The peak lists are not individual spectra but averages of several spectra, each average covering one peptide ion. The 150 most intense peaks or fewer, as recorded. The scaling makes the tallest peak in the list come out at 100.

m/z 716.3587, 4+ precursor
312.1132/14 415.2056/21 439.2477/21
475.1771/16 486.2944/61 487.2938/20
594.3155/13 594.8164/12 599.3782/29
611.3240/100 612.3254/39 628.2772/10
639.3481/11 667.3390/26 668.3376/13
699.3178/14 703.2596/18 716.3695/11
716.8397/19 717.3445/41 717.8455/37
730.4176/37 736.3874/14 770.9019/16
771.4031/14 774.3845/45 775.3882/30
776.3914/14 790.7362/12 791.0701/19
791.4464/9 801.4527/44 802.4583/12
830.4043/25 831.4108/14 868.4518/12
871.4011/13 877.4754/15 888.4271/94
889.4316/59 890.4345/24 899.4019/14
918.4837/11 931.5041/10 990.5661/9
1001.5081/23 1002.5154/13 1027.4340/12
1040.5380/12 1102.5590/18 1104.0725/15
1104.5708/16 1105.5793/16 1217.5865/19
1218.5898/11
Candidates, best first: {"EAEYYSQRPPTPLLDTINYPVHMK": 0.90}
Modified residues: none | Chemical formula: C130H196N32O39S | Calculated mass: 2861.4058 Da | Explained intensity: 56%
Peak labels:
312.1132 b3-H2O
415.2056 y3
439.2477 internal PLLD
475.1771 b4-H2O
611.3240 y5
612.3254 y5 isotope
736.3874 y19+++
770.9019 y13++
771.4031 y13++ isotope
774.3845 y6
775.3882 y6 isotope
776.3914 y6 2nd isotope
790.7362 y20+++
791.0701 y20+++ isotope
871.4011 y7-NH3
888.4271 y7
889.4316 y7 isotope
890.4345 y7 2nd isotope
918.4837 y16++
1001.5081 y8
1002.5154 y8 isotope
1027.4340 b8
1102.5590 y9
1104.0725 y19++
1104.5708 y19++ isotope
1217.5865 y10
1218.5898 y10 isotope

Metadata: Species of origin: Zea mays. The method of fragmentation was CID.